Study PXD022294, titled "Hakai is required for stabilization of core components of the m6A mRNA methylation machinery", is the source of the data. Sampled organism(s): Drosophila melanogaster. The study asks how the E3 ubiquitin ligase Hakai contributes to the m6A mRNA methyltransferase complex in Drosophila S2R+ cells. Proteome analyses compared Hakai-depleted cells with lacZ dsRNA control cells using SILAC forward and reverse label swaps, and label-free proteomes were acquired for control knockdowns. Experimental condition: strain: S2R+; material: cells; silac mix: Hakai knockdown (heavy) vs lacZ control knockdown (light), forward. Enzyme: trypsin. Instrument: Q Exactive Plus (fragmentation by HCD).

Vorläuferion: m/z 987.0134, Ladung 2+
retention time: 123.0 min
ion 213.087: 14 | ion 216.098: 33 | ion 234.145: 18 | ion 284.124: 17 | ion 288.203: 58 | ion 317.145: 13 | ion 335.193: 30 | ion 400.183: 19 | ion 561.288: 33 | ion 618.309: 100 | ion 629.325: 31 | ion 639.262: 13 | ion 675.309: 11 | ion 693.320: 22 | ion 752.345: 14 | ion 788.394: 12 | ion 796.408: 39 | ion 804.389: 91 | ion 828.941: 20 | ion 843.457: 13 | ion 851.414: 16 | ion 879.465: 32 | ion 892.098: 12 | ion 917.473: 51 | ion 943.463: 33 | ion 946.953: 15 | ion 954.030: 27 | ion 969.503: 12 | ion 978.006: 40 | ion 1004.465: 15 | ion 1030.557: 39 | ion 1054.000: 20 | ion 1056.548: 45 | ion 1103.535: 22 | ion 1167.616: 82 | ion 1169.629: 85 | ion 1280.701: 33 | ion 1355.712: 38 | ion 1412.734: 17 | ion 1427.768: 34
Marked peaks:
m/z 216.098: b2
m/z 234.145: y2
m/z 317.145: b3
m/z 335.193: y3
m/z 400.183: b4-H2O
m/z 561.288: y5
m/z 618.309: y6
m/z 675.309: b6-H2O
m/z 693.320: b6
m/z 788.394: b7-H2O
m/z 804.389: y7
m/z 828.941: y14++
m/z 879.465: y15++
m/z 917.473: y8
m/z 943.463: b8
m/z 978.006: precursor-H2O++
m/z 1030.557: y9
m/z 1056.548: b9
m/z 1167.616: y10
m/z 1169.629: b10
m/z 1280.701: y11
m/z 1355.712: b11
m/z 1412.734: b12
m/z 1427.768: y12
Rank 1: SQTTQFIHLIWGPETSK
P(correct): 99%
Mods: none; Precursor error: +3.5 ppm; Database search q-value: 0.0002; Precursor neutral mass: 1972.012 Da; Residues whose order the peaks leave open: S1-Q2, T4-Q5, P13-E14, S16-K17
Looks chimeric with: APDPEEIVVDGEDPSALNEHTLPEDLR/3 at m/z 986.47, with b3 284.124, y2 288.203, y5 629.325, b6 639.262, b7 752.345, y7 843.457, b8 851.414